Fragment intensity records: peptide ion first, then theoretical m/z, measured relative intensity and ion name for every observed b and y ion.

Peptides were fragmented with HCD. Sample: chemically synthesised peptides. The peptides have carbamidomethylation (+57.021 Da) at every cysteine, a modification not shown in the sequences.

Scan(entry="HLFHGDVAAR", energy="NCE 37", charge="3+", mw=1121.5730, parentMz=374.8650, data={175.119: (100, "y1"), 246.156: (21, "y2"), 251.150: (97, "b2"), 268.142: (40, "b4^2+"), 296.653: (11, "b5^2+"), 317.193: (58, "y3"), 354.167: (37, "b6^2+"), 363.188: (34, "y7^2+"), 398.219: (48, "b3"), 403.701: (2, "b7^2+"), 416.262: (88, "y4"), 531.289: (23, "y5"), 588.310: (79, "y6"), 707.326: (4, "b6"), 725.369: (10, "y7"), 872.437: (1, "y8")})

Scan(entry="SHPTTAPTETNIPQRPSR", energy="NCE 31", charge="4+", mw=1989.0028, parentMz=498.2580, data={175.119: (8, "y1"), 212.103: (2, "b4^2+"), 225.098: (87, "b2"), 322.151: (1, "b3"), 359.204: (7, "y3"), 370.712: (32, "y6^2+"), 423.199: (3, "b4"), 427.254: (9, "y7^2+"), 465.916: (33, "y12^3+"), 484.275: (22, "y8^2+"), 523.278: (2, "y14^3+"), 524.246: (13, "b5"), 534.799: (64, "y9^2+"), 569.262: (2, "b11^2+"), 595.283: (41, "b6"), 599.320: (80, "y10^2+"), 649.844: (100, "y11^2+"), 698.371: (61, "y12^2+"), 740.416: (8, "y6")})

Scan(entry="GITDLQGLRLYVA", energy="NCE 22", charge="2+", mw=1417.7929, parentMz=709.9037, data={171.113: (11, "b2"), 189.123: (48, "y2"), 272.160: (10, "b3"), 352.187: (12, "y3"), 387.187: (16, "b4"), 460.272: (1, "y8^2+"), 465.271: (10, "y4"), 477.772: (23, "b9^2+"), 500.271: (26, "b5"), 534.314: (39, "b10^2+"), 574.327: (1, "y10^2+"), 615.846: (87, "b11^2+"), 621.372: (35, "y5"), 624.851: (17, "y11^2+"), 628.330: (19, "b6"), 665.380: (100, "b12^2+"), 685.352: (6, "b7"), 734.456: (7, "y6"), 791.477: (43, "y7"), 798.436: (12, "b8"), 919.536: (31, "y8"), 954.537: (22, "b9"), 1032.620: (7, "y9"), 1067.621: (31, "b10"), 1147.647: (9, "y10"), 1230.684: (42, "b11"), 1248.695: (8, "y11"), 1329.753: (1, "b12")})